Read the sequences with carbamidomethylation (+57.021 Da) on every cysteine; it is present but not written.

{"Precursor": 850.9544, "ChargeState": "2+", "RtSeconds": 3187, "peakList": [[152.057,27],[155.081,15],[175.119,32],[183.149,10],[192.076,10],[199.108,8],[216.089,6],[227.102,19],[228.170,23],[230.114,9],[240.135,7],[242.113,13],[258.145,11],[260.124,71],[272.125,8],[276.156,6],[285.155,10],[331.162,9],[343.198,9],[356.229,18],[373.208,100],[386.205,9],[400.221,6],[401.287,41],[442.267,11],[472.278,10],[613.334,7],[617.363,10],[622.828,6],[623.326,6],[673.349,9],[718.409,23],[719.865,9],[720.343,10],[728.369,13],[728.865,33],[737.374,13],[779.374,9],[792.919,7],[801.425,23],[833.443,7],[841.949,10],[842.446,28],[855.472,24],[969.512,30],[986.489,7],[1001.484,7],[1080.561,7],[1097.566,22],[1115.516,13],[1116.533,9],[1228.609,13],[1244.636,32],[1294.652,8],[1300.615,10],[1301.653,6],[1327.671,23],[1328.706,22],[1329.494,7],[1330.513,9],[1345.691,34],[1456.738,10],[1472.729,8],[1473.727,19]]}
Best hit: VKQTFQNHTTDLIR
Confidence: very strong
Monoisotopic mass: 1699.9006 Da
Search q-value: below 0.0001
From protein: Type I secretion target repeat protein (SPO3673, Q5LM90)
Taxon: Ruegeria pomeroyi
Measured neutral mass: 1699.894 Da
Residues the ladder does not order: T10-D11
Matched peaks:
175.119	y1
401.287	y3
617.363	y5
718.409	y6
855.472	y7
969.512	y8
1097.566	y9
1244.636	y10
622.828	y10^2+
1345.691	y11
673.349	y11^2+
1473.727	y12
737.374	y12^2+
801.425	y13^2+
228.170	b2
356.229	b3
1300.615	b11
1080.561	y9-NH3
1327.671	y11-H2O
1456.738	y12-NH3
728.369	y12-H2O^2+
728.865	y12-NH3^2+
792.919	y13-NH3^2+
841.949	parent-H2O^2+
842.446	parent-NH3^2+
230.114	int. QT
623.326	y10^2+ M+1
Likely interfering peptide: SAVAAAAASQTANEQAPGS, 2+, precursor 851.41. Ions: b3 258.145, y3 260.124, y4 331.162, b5 400.221, b8 613.334

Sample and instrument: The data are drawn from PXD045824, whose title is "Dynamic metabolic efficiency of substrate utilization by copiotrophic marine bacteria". Organisms in this study: Alteromonas macleodii and Ruegeria pomeroyi DSS-3. Conditions of this sample: strain: DSS-3; material: cells; medium: glucose + acetate. The peptides result from digestion with trypsin. Acquisition instrument: Orbitrap Fusion.